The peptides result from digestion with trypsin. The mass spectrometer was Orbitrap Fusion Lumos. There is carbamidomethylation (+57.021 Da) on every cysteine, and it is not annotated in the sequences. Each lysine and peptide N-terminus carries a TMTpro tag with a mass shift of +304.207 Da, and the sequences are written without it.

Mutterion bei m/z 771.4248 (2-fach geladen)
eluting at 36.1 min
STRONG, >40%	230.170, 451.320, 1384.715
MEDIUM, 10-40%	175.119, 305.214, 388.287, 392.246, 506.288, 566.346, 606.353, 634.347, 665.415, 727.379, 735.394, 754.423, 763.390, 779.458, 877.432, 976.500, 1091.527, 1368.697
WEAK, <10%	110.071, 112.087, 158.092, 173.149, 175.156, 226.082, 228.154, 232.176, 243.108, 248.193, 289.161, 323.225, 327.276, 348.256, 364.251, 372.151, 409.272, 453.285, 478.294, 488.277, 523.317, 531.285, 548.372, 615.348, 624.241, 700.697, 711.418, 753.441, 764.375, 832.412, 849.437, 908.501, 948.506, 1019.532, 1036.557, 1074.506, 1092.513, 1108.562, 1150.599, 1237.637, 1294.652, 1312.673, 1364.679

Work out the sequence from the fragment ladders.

Precursor neutral mass is 1540.835 Da (m/z 771.4248, charge state 2+).

The y ladder begins at 19.018 (water plus a proton) and is read from the C-terminus:
y1 451.320: +432.302 = K(+304.21)
y2 566.346: +115.026 = D
y3 665.415: +99.069 = V
y4 779.458: +114.043 = N
y5 908.501: +129.043 = E
y6 1036.557: +128.056 = Q
y7 1150.599: +114.042 = N
Gap from the last y ion to MH+: 391.24 = S with the terminal +304.21

From a start of one proton (1.007), the b ions read from the N-terminal end:
b1 392.246: +391.239 = S with the terminal +304.21
b2 506.288: +114.042 = N
b3 634.347: +128.059 = Q
b4 763.390: +129.043 = E
b5 877.432: +114.042 = N
b6 976.500: +99.068 = V
b7 1091.527: +115.027 = D
Remaining mass between the last b ion and MH+ - H2O: 432.30 = K(+304.21)

This spectrum was matched to SNQENVDK, which has a computed mass of 1540.834 Da.

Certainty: very high
Labelled peaks: 243.108 -> int(NQ) | 305.214 -> cleaved tag | 364.251 -> a1 | 372.151 -> int(NQE) | 392.246 -> b1 | 451.320 -> y1 | 478.294 -> a2 | 488.277 -> b2-H2O | 506.288 -> b2 | 566.346 -> y2 | 606.353 -> a3 | 634.347 -> b3 | 665.415 -> y3 | 735.394 -> a4 | 763.390 -> b4 | 779.458 -> y4 | 849.437 -> a5 | 877.432 -> b5 | 908.501 -> y5 | 948.506 -> a6 | 976.500 -> b6 | 1019.532 -> y6-NH3 | 1036.557 -> y6 | 1074.506 -> b7-NH3 | 1091.527 -> b7 | 1150.599 -> y7